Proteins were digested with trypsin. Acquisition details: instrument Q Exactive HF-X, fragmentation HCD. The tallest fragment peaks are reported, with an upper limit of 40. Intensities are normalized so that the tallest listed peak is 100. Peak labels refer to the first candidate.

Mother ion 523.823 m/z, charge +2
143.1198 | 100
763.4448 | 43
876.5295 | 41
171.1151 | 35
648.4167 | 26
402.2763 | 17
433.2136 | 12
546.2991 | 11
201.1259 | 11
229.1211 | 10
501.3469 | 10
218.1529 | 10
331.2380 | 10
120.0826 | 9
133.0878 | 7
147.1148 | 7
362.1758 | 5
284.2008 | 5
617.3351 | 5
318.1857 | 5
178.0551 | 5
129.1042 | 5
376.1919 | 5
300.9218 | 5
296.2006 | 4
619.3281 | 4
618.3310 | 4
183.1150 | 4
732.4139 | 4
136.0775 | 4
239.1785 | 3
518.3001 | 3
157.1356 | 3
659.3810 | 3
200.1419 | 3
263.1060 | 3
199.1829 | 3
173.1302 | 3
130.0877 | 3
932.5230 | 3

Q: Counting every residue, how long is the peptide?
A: Length: 10 residues.

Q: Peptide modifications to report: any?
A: Modifications to report: none.

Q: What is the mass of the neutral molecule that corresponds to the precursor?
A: 1045.631 Da, calculated as (m/z − 1.00728) × 2.

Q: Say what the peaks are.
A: 147.1148: y1 | 218.1529: y2 | 331.2380: y3 | 402.2763: y4 | 501.3469: y5 | 648.4167: y6 | 763.4448: y7 | 876.5295: y8 | 171.1151: b2 | 284.2008: b3 | 546.2991: b5 | 129.1042: y1-H2O | 130.0877: y1-NH3 | 200.1419: y2-H2O | 201.1259: y2-NH3 | 143.1198: a2 | 518.3001: a5 | 229.1211: LD internal | 263.1060: DF internal | 318.1857: FVA internal | 362.1758: DFV internal | 376.1919: LDF internal | 433.2136: DFVA internal | 120.0826: Imm-F

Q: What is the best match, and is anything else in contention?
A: GILDFVALAK [almost certain, 99%]